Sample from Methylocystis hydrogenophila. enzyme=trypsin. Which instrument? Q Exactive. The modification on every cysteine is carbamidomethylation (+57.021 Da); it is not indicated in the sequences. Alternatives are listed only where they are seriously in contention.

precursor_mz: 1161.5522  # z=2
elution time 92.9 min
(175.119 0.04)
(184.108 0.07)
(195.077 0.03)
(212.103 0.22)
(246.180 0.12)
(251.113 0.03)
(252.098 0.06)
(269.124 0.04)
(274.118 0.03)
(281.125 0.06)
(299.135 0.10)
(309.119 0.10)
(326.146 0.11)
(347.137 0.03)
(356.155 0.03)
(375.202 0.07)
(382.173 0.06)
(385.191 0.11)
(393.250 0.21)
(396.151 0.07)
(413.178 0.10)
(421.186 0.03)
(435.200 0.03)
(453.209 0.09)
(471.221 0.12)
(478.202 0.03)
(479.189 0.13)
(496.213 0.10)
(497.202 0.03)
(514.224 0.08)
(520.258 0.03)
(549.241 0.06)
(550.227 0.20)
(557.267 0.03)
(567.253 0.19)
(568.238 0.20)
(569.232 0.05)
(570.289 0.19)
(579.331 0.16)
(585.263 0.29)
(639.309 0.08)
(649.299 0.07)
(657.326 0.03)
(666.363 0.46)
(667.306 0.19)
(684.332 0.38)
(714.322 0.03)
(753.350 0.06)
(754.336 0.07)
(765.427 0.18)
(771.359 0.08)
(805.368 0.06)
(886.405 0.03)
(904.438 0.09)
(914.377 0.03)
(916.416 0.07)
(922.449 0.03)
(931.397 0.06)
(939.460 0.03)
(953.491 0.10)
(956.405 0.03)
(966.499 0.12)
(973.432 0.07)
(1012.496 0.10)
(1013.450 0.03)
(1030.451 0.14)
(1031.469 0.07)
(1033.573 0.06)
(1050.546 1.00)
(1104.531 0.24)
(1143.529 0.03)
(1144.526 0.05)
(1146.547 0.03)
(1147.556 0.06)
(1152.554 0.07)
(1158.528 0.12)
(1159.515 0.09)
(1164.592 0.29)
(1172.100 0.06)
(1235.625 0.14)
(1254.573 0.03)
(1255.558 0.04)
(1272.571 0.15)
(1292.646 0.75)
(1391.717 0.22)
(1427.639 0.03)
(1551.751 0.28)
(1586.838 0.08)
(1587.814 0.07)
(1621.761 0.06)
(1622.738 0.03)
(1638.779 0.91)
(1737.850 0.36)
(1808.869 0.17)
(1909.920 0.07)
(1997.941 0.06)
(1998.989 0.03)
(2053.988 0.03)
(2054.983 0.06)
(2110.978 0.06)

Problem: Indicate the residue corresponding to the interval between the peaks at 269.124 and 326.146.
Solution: The interval measures 57.022 and matches glycine (G), residue mass 57.021.

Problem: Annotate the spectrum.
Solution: 246.18 y2, 393.25 y3, 579.33 y4, 666.36 y5, 765.43 y6, 953.49 y8, 1050.55 y9, 1164.59 y10, 1235.63 y11, 1292.65 y12, 1391.72 y13, 1551.75 y14, 1638.78 y15, 1737.85 y16, 1808.87 y17, 1909.92 y18, 2053.99 y20, 2110.98 y21, 1104.53 y22++, 212.10 b2, 269.12 b3, 326.15 b4, 413.18 b5, 514.22 b6, 585.26 b7, 684.33 b8, 771.36 b9, 931.40 b10, 1030.45 b11, 1158.53 b13, 1272.57 b14, 1147.56 y10-NH3, 1621.76 y15-NH3, 195.08 b2-NH3, 251.11 b3-H2O, 252.10 b3-NH3, 309.12 b4-NH3, 396.15 b5-NH3, 496.21 b6-H2O, 497.20 b6-NH3, 567.25 b7-H2O, 568.24 b7-NH3, 667.31 b8-NH3, 753.35 b9-H2O, 754.34 b9-NH3, 914.38 b10-NH3, 1013.45 b11-NH3, 1254.57 b14-H2O, 184.11 a2, 557.27 a7, 1152.55 prec-H2O++, 274.12 int(SW), 299.14 int(PGGS), 347.14 int(VSC), 385.19 int(PGMV), 421.19 int(SWF), 471.22 int(PGGSTA), 520.26 int(VSWF), 2054.98 y20 iso1

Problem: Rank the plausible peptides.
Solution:
1) NPGGSTAVSCVGANPGMVSWFVK, probability 0.99

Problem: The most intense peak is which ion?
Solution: The peak at m/z 1050.546 is the ion y9, which here means the last 9 residues (PGMVSWFVK), charge 1+.

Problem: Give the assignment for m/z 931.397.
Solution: The ion at m/z 931.397 is b10, corresponding to the first 10 residues (NPGGSTAVSC), charge 1+.

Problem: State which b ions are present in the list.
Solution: b2, b3, b4, b5, b6, b7, b8, b9, b10, b11, b13 and b14.